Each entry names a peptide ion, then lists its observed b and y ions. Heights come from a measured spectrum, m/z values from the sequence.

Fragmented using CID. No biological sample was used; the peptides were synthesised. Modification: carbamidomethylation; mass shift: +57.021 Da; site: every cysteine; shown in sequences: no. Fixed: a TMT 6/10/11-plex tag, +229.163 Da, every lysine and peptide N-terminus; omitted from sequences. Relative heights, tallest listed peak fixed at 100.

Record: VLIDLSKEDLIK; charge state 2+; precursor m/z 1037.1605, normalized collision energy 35
    mz=329.239; int=15.0; ion=b1
    mz=376.276; int=41.0; ion=y1
    mz=442.323; int=28.0; ion=b2
    mz=489.360; int=15.0; ion=y2
    mz=555.407; int=20.0; ion=b3
    mz=602.444; int=94.0; ion=y3
    mz=614.407; int=2.0; ion=b7++
    mz=645.905; int=6.0; ion=y7++
    mz=670.434; int=88.0; ion=b4
    mz=678.929; int=4.0; ion=b8++
    mz=702.447; int=100.0; ion=y8++
    mz=717.471; int=22.0; ion=y4
    mz=736.442; int=57.0; ion=b9++
    mz=759.961; int=13.0; ion=y9++
    mz=783.518; int=18.0; ion=b5
    mz=792.984; int=31.0; ion=b10++
    mz=816.503; int=11.0; ion=y10++
    mz=846.513; int=21.0; ion=y5
    mz=849.526; int=37.0; ion=b11++
    mz=870.550; int=8.0; ion=b6
    mz=873.045; int=31.0; ion=y11++
    mz=1203.771; int=15.0; ion=y6
    mz=1227.808; int=11.0; ion=b7
    mz=1290.803; int=29.0; ion=y7
    mz=1356.850; int=20.0; ion=b8
    mz=1403.887; int=62.0; ion=y8
    mz=1471.877; int=96.0; ion=b9
    mz=1518.914; int=28.0; ion=y9
    mz=1584.961; int=19.0; ion=b10
    mz=1631.998; int=12.0; ion=y10
    mz=1698.045; int=30.0; ion=b11
    mz=1745.083; int=14.0; ion=y11

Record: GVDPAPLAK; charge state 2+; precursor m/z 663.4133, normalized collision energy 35
    mz=287.192; int=3.0; ion=b1
    mz=376.276; int=6.0; ion=y1
    mz=386.260; int=6.0; ion=b2
    mz=447.313; int=6.0; ion=y2
    mz=501.287; int=100.0; ion=b3
    mz=598.340; int=1.0; ion=b4
    mz=657.450; int=11.0; ion=y4
    mz=669.377; int=4.0; ion=b5
    mz=728.487; int=2.0; ion=y5
    mz=825.540; int=84.0; ion=y6
    mz=879.514; int=2.0; ion=b7
    mz=940.567; int=4.0; ion=y7
    mz=950.551; int=3.0; ion=b8

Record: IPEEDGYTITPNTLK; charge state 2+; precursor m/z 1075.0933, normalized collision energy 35
    mz=343.254; int=25.0; ion=b1
    mz=376.276; int=16.0; ion=y1
    mz=489.360; int=7.0; ion=y2
    mz=569.350; int=8.0; ion=b3
    mz=590.407; int=8.0; ion=y3
    mz=698.392; int=10.0; ion=b4
    mz=704.450; int=4.0; ion=y4
    mz=801.503; int=100.0; ion=y5
    mz=813.419; int=73.0; ion=b5
    mz=870.441; int=6.0; ion=b6
    mz=902.551; int=59.0; ion=y6
    mz=903.970; int=30.0; ion=y14++
    mz=1015.635; int=19.0; ion=y7
    mz=1033.504; int=15.0; ion=b7
    mz=1116.683; int=29.0; ion=y8
    mz=1134.552; int=12.0; ion=b8
    mz=1247.636; int=20.0; ion=b9
    mz=1279.746; int=5.0; ion=y9
    mz=1336.767; int=74.0; ion=y10
    mz=1348.683; int=26.0; ion=b10
    mz=1451.794; int=10.0; ion=y11
    mz=1559.779; int=2.0; ion=b12
    mz=1580.837; int=7.0; ion=y12
    mz=1660.827; int=2.0; ion=b13
    mz=1773.911; int=7.0; ion=b14
    mz=1806.932; int=60.0; ion=y14